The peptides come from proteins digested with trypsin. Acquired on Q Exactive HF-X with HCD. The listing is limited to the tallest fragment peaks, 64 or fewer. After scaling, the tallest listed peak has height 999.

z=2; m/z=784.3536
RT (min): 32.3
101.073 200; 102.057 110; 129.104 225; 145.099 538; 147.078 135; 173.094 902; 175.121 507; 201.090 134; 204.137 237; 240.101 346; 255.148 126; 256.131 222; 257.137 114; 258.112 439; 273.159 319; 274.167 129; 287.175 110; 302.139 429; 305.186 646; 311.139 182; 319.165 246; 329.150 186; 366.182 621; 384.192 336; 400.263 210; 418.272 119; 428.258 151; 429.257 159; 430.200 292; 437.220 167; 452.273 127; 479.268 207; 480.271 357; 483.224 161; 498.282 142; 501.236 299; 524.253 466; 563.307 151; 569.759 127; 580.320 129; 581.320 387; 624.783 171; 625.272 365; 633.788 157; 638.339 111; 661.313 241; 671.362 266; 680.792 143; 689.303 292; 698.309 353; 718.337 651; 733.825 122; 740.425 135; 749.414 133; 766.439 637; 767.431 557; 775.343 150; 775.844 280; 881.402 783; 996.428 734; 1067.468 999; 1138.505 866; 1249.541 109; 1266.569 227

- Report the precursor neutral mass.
  A neutral mass of 1566.693 Da follows from (m/z − 1.00728) × 2.

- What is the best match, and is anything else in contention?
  {"TAEQAADYGHSFDR": "99%"}

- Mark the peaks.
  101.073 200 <imm Q>; 102.057 110 <imm E>; 129.104 225 <?>; 145.099 538 <a2>; 147.078 135 <?>; 173.094 902 <b2>; 175.121 507 <y1>; 201.090 134 <internal AE>; 204.137 237 <?>; 240.101 346 <internal EQ-H2O>; 255.148 126 <?>; 256.131 222 <?>; 257.137 114 <?>; 258.112 439 <internal EQ>; 273.159 319 <?>; 274.167 129 <?>; 287.175 110 <?>; 302.139 429 <b3>; 305.186 646 <?>; 311.139 182 <internal AEQ-H2O>; 319.165 246 <?>; 329.150 186 <internal AEQ>; 366.182 621 <?>; 384.192 336 <?>; 400.263 210 <?>; 418.272 119 <?>; 428.258 151 <?>; 429.257 159 <?>; 430.200 292 <b4>; 437.220 167 <y3>; 452.273 127 <?>; 479.268 207 <?>; 480.271 357 <?>; 483.224 161 <b5-H2O>; 498.282 142 <?>; 501.236 299 <b5>; 524.253 466 <y4>; 563.307 151 <?>; 569.759 127 <y10++>; 580.320 129 <?>; 581.320 387 <?>; 624.783 171 <y11-H2O++>; 625.272 365 <y11-NH3++>; 633.788 157 <y11++>; 638.339 111 <?>; 661.313 241 <y5>; 671.362 266 <?>; 680.792 143 <?>; 689.303 292 <y12-H2O++>; 698.309 353 <y12++>; 718.337 651 <y6>; 733.825 122 <y13++>; 740.425 135 <?>; 749.414 133 <?>; 766.439 637 <?>; 767.431 557 <?>; 775.343 150 <parent-H2O++>; 775.844 280 <parent-NH3++>; 881.402 783 <y7>; 996.428 734 <y8>; 1067.468 999 <y9>; 1138.505 866 <y10>; 1249.541 109 <y11-NH3>; 1266.569 227 <y11>

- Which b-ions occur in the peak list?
  b2, b3, b4 and b5.

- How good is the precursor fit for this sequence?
  The error is +14.5 ppm, given a calculated m/z of 784.3422.

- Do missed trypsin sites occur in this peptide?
  Missed cleavages: none.